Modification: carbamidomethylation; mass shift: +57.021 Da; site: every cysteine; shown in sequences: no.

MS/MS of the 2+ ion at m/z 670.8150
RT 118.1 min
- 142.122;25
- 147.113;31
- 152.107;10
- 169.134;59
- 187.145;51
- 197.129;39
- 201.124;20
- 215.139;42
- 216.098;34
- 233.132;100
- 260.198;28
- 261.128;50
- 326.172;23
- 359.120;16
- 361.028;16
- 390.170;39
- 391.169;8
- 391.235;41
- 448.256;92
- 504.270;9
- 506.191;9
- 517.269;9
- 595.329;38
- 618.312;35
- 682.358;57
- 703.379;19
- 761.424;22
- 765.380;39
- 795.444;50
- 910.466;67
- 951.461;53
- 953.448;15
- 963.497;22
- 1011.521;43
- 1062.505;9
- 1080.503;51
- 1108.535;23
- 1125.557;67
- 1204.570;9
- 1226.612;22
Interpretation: M(+15.99)LEWFNEDLK (99%)
Calculated mass: 1339.6118 Da; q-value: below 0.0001; Observed mass: 1339.615 Da; Order not fixed by the main ion series: M1-L2, E7-D8
Marked peaks: 147.113 = y1, 197.129 = b2-64, 233.132 = a2, 260.198 = y2, 261.128 = b2, 326.172 = b3-64, 359.120 = internal NED, 390.170 = b3, 504.270 = y4, 506.191 = internal FNED, 618.312 = y5, 765.380 = y6, 951.461 = y7, 1080.503 = y8
Looks chimeric with: LTNTDLSFGPFK/2 at m/z 670.35, with 215.139 = b2, 391.235 = y3, 448.256 = y4, 595.329 = y5, 682.358 = y6, 795.444 = y7, 910.466 = y8, 1011.521 = y9, 1125.557 = y10, 1226.612 = y11

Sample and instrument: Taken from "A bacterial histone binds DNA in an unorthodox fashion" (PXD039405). Recorded for this sample: organism: Bdellovibrio bacteriovorus; material: cells; extract: whole cell extract; method: Q Exactive, HCD, 120 min gradient. Proteolysis was carried out with trypsin. The spectra were recorded with HCD fragmentation.